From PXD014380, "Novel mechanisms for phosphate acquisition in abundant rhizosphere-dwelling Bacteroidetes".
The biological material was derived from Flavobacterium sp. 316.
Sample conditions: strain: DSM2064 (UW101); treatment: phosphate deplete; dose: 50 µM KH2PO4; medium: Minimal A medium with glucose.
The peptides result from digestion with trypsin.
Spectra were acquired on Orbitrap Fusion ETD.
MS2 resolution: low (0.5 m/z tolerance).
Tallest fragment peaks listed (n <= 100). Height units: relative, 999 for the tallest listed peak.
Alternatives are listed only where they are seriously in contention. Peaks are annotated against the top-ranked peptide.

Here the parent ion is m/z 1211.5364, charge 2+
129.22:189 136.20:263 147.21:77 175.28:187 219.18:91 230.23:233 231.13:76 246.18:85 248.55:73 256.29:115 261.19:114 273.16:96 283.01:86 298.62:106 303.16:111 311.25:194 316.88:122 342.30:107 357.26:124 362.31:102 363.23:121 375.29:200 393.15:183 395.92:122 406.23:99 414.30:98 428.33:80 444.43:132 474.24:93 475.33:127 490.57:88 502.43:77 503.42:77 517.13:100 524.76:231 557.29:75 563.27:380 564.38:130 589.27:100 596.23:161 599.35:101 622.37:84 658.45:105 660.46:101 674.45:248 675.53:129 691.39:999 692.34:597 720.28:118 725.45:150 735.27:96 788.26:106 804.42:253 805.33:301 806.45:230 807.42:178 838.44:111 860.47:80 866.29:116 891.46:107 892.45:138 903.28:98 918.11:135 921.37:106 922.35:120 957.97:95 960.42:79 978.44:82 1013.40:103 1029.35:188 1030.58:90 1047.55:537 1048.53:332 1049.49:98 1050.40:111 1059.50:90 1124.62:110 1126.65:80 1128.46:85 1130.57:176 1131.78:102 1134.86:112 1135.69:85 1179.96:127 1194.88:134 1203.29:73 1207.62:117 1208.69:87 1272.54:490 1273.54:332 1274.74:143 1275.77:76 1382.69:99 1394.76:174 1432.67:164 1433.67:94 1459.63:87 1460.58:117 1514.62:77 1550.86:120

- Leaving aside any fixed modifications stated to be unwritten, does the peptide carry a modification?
  Yes. Present: oxidation on M2.

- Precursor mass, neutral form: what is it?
  A neutral mass of 2421.058 Da follows from (m/z − 1.00728) × 2.

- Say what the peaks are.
  147.21 y1; 303.16 y2; 691.39 y6; 806.45 y7; 921.37 y8; 1207.62 y11; 860.47 y15++; 311.25 b2; 474.24 b3; 589.27 b4; 866.29 b6; 1029.35 b7; 1272.54 b10; 129.22 y1-H2O; 342.30 y3-H2O; 414.30 y4-NH3; 1047.55 y18-H2O++; 1203.29 p-NH3++; 1208.69 y11 iso1; 1273.54 b10 iso1

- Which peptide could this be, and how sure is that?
  YM(ox)YDNYYSVGTKDDPYAGRK
Confidence in the match: 99%

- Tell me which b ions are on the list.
  b2, b3, b4, b6, b7 and b10.